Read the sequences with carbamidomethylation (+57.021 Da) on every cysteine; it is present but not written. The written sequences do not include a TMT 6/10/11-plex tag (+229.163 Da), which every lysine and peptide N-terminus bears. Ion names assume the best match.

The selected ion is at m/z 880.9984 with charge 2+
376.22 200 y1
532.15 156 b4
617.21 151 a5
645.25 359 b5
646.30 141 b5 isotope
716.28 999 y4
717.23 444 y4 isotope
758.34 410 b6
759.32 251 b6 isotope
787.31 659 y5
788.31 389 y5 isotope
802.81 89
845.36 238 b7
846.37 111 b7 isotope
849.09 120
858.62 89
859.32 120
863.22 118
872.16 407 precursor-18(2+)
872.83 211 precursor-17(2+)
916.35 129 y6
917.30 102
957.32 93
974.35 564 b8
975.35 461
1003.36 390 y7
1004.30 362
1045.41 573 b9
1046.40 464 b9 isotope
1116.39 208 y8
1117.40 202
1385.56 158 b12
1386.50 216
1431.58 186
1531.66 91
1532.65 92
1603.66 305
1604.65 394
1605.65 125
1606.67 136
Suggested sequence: TSGGLLSEAPNEK (0.99)
Formula: C70[13C]8H131N17[15N]2O26 | Theoretical neutral mass: 1759.9722 Da | Matched intensity: 70% | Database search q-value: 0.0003 | From protein: Ribosome biogenesis protein NOP53 (NOP53, Q9NZM5)

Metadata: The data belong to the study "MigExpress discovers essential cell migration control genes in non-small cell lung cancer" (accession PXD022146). The sample comes from Homo sapiens. Experimental condition: material: cultured cells (cell lysate); medium: RPMI with 10% FBS. Digestion enzyme: trypsin. Spectra were acquired by CID fragmentation; the instrument was Orbitrap Fusion Lumos. Low-resolution MS/MS; allow 0.5 m/z on fragment masses.